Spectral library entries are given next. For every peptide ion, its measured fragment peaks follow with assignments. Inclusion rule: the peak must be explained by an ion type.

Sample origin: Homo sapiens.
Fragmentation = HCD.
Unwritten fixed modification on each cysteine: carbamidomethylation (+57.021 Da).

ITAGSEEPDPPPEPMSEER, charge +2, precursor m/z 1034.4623
(1380.627,26) "y12"
(1168.534,999) "y10"
(1150.531,19) "y10-H2O"
(1071.481,135) "y9"
(974.432,126) "y8"
(882.375,20) "b9-H2O"
(748.332,303) "y6"
(688.317,32) "b7"
(670.305,56) "b7-H2O"
(584.769,79) "y10 2+"
(559.272,15) "b6"
(541.263,26) "b6-H2O"
(536.246,52) "y9 2+"
(520.238,28) "y4"
(433.203,17) "y3"
(412.218,17) "b5-H2O"
(403.149,22) "int. GSEE"
(346.127,54) "int. SEE"
(328.114,16) "int. SEE-H2O"
(324.155,19) "int. PPE"
(304.164,28) "y2"
(268.166,12) "b3-H2O"
(259.095,24) "int. EE"
(241.084,16) "int. EE-H2O"
(217.083,15) "int. SE"
(216.098,13) "int. AGS"
(213.087,25) "int. PD"
(199.073,28) "int. SE-H2O"
(198.088,15) "int. AGS-H2O"
(197.128,15) "b2-H2O"
(175.119,26) "y1"
(145.062,16) "int. GS"
Estimated confidence: 99%